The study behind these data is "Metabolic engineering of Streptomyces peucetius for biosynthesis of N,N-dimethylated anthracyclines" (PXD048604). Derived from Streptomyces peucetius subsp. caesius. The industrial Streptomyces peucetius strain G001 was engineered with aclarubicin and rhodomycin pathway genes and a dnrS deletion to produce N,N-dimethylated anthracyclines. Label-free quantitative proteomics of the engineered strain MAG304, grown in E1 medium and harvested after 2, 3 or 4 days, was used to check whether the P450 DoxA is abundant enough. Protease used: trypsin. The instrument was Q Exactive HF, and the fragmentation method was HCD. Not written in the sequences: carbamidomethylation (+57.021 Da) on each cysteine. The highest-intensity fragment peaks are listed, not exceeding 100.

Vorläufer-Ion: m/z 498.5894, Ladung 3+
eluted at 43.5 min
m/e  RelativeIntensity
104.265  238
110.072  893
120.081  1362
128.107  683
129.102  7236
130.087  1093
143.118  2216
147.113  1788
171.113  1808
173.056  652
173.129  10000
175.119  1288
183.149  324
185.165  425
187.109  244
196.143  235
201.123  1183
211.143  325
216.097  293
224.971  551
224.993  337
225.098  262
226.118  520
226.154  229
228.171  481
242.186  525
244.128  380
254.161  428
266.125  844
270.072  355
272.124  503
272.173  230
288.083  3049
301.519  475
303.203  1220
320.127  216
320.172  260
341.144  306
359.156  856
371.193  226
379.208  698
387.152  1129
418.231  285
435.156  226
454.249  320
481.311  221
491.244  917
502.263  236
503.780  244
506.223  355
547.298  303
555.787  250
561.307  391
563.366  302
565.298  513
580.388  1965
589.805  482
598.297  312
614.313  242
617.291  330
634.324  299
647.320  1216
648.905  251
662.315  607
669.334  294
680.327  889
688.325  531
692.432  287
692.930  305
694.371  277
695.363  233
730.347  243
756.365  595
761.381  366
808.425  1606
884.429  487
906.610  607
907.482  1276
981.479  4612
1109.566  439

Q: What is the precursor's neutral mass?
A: It is 1492.746 Da, since (m/z − 1.00728) × 3 gives that value.

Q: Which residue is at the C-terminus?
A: Lysine, written K.

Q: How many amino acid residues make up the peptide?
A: 14 residues.

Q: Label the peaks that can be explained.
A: 147.113 (y1 +K); 303.203 (y3 +GV); 418.231 (y4 +D); 565.298 (y5 +F); 680.327 (y6 +D); 808.425 (y7 +K); 907.482 (y8 +V); 454.249 (y8++); 503.780 (y9++ +V); 589.805 (y11++ +GD); 647.320 (y12++ +D); 201.123 (b2 +SL); 129.102 (y1-H2O); 130.087 (y1-NH3); 228.171 (y2-H2O); 662.315 (y6-H2O); 173.129 (a2); 272.124 (internal GDV); 288.083 (internal DGD); 320.127 (internal FDG); 371.193 (internal GDVV); 387.152 (internal DGDV); 506.223 (internal KDFD); 120.081 (imm. F)

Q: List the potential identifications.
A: SLDGDVVKDFDGVK, 0.99
Another precursor seems to contribute: VAVLKPQSAFFER [z=3] - 171.113 (b2); 175.119 (y1); 598.297 (y4); 669.334 (y5); 756.365 (y6); 884.429 (y7); 981.479 (y8)